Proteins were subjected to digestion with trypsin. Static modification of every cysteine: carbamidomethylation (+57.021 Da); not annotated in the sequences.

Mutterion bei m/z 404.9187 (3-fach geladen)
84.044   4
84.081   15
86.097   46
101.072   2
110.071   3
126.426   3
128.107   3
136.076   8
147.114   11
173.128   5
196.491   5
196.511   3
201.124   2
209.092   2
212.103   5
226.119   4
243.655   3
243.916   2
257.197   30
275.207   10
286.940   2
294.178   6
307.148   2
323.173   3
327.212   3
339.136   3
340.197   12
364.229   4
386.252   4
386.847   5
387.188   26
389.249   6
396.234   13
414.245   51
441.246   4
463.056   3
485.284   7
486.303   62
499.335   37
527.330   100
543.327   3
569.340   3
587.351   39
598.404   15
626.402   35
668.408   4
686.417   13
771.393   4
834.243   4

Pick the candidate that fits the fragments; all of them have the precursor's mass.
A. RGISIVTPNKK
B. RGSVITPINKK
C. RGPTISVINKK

Answer A: RGISIVTPNKK.

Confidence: very high
Marked peaks:
84.081 imm. K-NH3
86.097 imm. L/I
147.114 y1
173.128 IS-CO internal
201.124 IS internal
212.103 PN internal
243.655 y4²⁺
257.197 y2-H2O
275.207 y2
294.178 y5²⁺
327.212 b3
340.197 PNK internal
364.229 b7²⁺
386.252 a4
389.249 y3
396.234 b4-H2O
414.245 b4
441.246 TPNK internal
486.303 y4
499.335 a5
527.330 b5
569.340 y5-H2O
587.351 y5
598.404 a6
626.402 b6
668.408 y6-H2O
686.417 y6